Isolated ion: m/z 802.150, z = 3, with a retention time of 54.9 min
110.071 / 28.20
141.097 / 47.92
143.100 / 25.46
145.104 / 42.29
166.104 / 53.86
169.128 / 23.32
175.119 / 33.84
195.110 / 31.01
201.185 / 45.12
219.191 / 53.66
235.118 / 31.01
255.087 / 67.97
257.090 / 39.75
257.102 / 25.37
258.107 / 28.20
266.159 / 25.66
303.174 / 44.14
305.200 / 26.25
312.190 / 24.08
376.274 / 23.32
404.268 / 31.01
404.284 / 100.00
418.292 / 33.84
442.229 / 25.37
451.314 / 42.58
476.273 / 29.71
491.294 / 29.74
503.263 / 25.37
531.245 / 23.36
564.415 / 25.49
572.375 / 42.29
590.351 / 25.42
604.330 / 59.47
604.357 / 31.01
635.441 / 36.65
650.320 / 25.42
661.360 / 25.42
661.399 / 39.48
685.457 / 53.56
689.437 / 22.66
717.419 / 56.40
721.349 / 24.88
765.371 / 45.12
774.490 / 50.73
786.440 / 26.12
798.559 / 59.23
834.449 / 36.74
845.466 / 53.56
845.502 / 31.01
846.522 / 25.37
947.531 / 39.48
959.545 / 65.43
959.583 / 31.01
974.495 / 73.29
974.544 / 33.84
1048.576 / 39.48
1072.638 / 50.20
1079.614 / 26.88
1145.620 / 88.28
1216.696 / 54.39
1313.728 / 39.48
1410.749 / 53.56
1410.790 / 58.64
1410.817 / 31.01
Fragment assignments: [(175.119, "y1 +R"), (303.174, "y2 +Q"), (503.263, "y4 +AE"), (650.320, "y5 +F"), (721.349, "y6 +A"), (834.449, "y7 +L"), (947.531, "y8 +L"), (1048.576, "y9 +T"), (1145.620, "y10 +P"), (1313.728, "y12 +PA"), (1410.790, "y13 +P"), (404.284, "b1 +[iTRAQ8plex]-V"), (572.375, "b3 +PA"), (685.457, "b4 +L"), (312.190, "PTL internal")]
Best match: [iTRAQ8plex]-VPALLPVPPAPTLLAFAEQR
Reliability: 99%
Lower-ranked matches: none close
Modified residues: an iTRAQ 8-plex tag on the N-terminus; Formula: C107[13C]7H186N27[15N]O28; Monoisotopic mass: 2403.4197 Da; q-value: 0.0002; Organism: Felis catus; Measured neutral mass: 2403.428 Da; Order not shown by the fragments: P2-A3, L5-V7, P9-A10, A17-E18

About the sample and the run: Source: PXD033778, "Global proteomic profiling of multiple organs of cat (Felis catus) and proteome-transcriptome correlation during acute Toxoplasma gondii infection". This one is from Felis catus. Experimental condition: time: 7 days post-infection. The digestion used trypsin. Instrument: TripleTOF 5600.